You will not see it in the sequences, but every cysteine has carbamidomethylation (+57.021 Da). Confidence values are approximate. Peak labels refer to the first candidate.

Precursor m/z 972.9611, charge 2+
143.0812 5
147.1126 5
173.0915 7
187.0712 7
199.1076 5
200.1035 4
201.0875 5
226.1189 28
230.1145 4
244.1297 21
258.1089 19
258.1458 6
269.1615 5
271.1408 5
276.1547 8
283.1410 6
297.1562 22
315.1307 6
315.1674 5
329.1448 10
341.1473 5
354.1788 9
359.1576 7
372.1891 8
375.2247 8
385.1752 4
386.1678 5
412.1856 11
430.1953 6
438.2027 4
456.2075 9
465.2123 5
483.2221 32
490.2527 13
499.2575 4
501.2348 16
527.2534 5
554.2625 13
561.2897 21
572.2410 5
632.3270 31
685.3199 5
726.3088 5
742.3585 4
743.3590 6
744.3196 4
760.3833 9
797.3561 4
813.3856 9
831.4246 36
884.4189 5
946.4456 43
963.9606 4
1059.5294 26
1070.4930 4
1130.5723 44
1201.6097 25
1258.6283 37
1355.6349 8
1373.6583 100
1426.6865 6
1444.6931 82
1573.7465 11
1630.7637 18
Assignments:
b2	143.08
y1	147.11
int. AT	173.09
int. GE	187.07
int. AQ	200.10
int. EA	201.09
b3-H2O	226.12
int. TAG	230.11
b3	244.13
int. AGE	258.11
y2-H2O	258.15
int. AQA	271.14
y2	276.15
b4-H2O	297.16
int. DAQ	315.13
b4	315.17
int. AGEA	329.14
b5-H2O	354.18
int. TAGE	359.16
b5	372.19
y3	375.22
int. DAQA	386.17
b6-H2O	483.22
y4	490.25
b6	501.23
b7-H2O	554.26
y5	561.29
y6	632.33
b9-H2O	726.31
y7-NH3	743.36
b9	744.32
y7	760.38
y8	831.42
y9	946.45
precursor-H2O²⁺	963.96
y10	1059.53
y11	1130.57
y12	1201.61
y13	1258.63
y14-H2O	1355.63
y14	1373.66
y15-H2O	1426.69
y15	1444.69
y16	1573.75
y17	1630.76
Proposed sequence: AATAGEAN[+0.9840]GAALDAQAADVEK
Reliability: 99%
Modified residues: deamidation on N8; Elemental formula: C79H129N23O34; Measured neutral mass: 1943.908 Da

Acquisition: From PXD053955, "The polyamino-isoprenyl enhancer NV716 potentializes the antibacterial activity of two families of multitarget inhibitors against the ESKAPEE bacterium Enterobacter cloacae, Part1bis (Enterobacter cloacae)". The origin of the sample is Enterobacter cloacae. Sample conditions: strain: ATCC 23355; material: cell lysate; extract: streptavidin enrichment of click-labelled proteins. Digestion of the proteins employed trypsin. Spectra were acquired on Q Exactive Plus. Where isotope peaks gave a fragment's charge, it was converted to its singly charged m/z.